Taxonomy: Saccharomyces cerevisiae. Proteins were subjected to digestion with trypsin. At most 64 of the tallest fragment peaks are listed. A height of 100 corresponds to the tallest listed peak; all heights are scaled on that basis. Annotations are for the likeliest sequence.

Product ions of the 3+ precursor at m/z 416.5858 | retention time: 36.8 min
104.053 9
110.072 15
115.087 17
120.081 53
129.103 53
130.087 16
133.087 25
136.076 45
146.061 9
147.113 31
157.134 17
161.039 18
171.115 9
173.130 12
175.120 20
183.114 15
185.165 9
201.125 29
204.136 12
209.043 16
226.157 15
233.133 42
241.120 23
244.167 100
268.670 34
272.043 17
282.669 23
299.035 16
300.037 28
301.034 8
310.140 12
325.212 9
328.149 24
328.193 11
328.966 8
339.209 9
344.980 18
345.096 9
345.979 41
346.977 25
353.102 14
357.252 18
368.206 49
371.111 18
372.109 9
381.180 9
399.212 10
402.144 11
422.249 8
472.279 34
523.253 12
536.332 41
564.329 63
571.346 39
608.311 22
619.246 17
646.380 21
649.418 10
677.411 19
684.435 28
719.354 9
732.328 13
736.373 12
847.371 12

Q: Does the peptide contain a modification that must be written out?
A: Negative.

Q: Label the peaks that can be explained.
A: y1 +K 147.113, y2 +P 244.167, y3 +L 357.252, y4 +D 472.279, y5 +V 571.346, y6 +L 684.435, b4 368.206, b5^2+ +P 233.133, b6 +V 564.329, b6^2+ 282.669, b7 +L 677.411, b7^2+ 339.209, y1-18 129.103, y1-17 130.087, y2-18 226.157, a6 536.332, a7 649.418

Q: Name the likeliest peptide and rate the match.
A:
  GRPGPVLVDLPK, probability 0.99

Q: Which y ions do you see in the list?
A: y1, y2, y3, y4, y5 and y6.